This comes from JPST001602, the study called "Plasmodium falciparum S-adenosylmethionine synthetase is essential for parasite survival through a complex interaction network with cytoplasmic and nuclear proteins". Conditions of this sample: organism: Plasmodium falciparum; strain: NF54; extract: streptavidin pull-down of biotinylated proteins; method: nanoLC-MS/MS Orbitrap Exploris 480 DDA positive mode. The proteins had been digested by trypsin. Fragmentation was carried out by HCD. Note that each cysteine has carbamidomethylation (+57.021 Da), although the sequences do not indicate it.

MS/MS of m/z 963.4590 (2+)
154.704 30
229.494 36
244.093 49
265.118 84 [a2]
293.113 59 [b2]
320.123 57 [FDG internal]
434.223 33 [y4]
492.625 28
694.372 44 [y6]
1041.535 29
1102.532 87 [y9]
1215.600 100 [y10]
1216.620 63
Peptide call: EYFDGVLTCFFLDTAK (90%)
PTMs: only the fixed ones
Calculated mass: 1924.8917 Da
Error: +6.1 ppm
Intensity explained: 66%
Cleavages seen: 5 of 15
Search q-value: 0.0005
Residues the ladder does not order: E1-Y2, F3-V6, T8-F10, F11-L12, D13-K16